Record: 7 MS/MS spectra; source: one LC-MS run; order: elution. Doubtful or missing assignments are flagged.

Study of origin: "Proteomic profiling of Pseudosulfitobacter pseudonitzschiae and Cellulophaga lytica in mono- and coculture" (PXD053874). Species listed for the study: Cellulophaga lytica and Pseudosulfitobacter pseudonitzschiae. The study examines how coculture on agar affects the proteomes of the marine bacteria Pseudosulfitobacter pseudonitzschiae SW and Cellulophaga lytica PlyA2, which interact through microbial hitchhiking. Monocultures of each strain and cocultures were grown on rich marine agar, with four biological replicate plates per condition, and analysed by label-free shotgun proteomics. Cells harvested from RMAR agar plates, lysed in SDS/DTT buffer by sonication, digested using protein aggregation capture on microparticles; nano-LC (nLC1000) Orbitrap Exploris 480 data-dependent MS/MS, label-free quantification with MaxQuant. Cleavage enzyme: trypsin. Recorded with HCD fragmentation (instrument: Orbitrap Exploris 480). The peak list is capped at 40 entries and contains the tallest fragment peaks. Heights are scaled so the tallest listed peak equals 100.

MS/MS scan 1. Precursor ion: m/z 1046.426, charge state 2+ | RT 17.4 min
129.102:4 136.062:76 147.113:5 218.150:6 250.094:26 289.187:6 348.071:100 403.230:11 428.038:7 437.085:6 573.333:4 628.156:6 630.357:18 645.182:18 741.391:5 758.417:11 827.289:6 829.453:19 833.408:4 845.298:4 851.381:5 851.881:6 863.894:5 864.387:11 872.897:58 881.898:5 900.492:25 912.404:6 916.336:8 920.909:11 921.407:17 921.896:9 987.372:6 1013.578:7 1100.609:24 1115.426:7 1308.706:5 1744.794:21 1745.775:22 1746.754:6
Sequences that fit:
1) TDESNDWYSQEAATFGDR | uncertain, 60%
2) none of these | uncertain, 40%
Assigned peaks: 1746.754: y15

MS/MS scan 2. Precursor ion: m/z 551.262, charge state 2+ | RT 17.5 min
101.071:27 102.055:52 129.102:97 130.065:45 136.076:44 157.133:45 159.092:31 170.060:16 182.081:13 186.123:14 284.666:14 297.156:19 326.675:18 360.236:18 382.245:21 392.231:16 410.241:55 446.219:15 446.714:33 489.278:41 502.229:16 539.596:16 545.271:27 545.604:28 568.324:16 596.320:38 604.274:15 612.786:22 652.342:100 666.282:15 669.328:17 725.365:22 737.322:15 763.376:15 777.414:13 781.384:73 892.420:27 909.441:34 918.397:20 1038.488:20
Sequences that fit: unassigned
Several fragments fit a peptide of similar m/z: EGKIWEQEYERGK [z=3] - 360.236: y3, 489.278: y4, 652.342: y5, 781.384: y6, 909.441: y7, 1038.488: y8

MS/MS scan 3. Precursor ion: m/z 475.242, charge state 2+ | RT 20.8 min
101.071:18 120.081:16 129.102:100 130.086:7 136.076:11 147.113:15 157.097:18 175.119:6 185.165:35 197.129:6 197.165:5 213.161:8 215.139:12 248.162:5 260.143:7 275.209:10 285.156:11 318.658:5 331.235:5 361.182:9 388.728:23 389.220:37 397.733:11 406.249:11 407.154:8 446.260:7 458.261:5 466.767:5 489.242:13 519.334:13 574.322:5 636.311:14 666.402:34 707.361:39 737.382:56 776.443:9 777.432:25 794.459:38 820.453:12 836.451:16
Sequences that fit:
1) ELAFQADR | probable, 90%
Assigned peaks: 101.071: imm Q, 120.081: imm F, 175.119: y1, 215.139: a2, 318.658: y5++, 361.182: y3, 489.242: y4, 636.311: y5
Looks chimeric with: GVQFLMKK [z=2] - 147.113: y1, 157.097: b2, 275.209: y2, 285.156: b3, 406.249: y3, 519.334: y4, 666.402: y5, 794.459: y6

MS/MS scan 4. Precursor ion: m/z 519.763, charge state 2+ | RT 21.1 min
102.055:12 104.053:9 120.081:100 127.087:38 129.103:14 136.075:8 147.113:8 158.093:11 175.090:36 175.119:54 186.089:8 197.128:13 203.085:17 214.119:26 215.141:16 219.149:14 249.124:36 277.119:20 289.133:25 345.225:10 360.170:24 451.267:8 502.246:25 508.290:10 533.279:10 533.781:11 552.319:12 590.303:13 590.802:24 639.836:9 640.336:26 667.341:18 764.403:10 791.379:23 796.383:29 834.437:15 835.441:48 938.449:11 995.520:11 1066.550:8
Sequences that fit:
1) EIEDTYIR | probable, 90%
Assigned peaks: 102.055: a1, 136.075: imm Y, 158.093: y1-NH3, 175.119: y1, 215.141: a2, 451.267: y3, 552.319: y4, 667.341: y5, 796.383: y6

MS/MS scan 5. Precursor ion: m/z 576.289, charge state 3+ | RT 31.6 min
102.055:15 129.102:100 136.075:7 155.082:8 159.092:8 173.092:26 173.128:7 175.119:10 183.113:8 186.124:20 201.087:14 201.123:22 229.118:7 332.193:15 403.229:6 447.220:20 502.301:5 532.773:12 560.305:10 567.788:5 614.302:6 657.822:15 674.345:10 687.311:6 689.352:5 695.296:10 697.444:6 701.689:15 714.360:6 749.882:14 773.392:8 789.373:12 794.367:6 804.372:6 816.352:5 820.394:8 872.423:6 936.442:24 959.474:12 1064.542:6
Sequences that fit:
1) DRYGVTQLVFDEER | favoured, 70%
2) none of these | outside chance, 30%
Assigned peaks: 102.055: imm E, 136.075: imm Y, 175.119: y1, 695.296: y5, 794.367: y6, 820.394: b7

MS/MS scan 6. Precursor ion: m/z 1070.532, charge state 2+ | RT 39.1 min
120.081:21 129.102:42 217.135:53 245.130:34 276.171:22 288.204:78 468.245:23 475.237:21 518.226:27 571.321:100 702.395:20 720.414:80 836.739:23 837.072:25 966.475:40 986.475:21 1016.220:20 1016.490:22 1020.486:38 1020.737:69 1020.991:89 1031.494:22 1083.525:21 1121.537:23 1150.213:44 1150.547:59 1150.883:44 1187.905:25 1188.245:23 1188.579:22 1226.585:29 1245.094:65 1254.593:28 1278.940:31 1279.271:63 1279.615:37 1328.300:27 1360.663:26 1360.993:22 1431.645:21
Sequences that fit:
1) LYRDGVEMPEEIIDYVAK | uncertain, 60%
2) KENLVEYGFRLPAAM(ox)DNR as its M+1 isotope | outside chance, 15%
3) none of these | outside chance, 25%
Another sequence also explains some of the peaks.
Assigned peaks under the best match: 129.102: y1-H2O

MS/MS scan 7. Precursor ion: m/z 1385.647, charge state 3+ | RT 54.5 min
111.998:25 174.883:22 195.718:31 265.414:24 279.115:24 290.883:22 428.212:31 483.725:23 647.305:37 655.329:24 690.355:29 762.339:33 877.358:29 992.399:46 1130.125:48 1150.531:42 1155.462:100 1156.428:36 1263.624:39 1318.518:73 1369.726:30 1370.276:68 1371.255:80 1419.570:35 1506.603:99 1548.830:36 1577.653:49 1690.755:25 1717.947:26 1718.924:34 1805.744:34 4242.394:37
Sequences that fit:
1) MFLQGLNTNM(ox)LSSQGTAINQALDLASTYYDDDEQTNR | probable, 90%
Assigned peaks: 279.115: b2, 428.212: int. QALD, 647.305: y5, 690.355: b6, 762.339: y6, 877.358: y7, 992.399: y8, 1155.462: y9, 1318.518: y10, 1419.570: y11, 1506.603: y12, 1577.653: y13, 1805.744: y15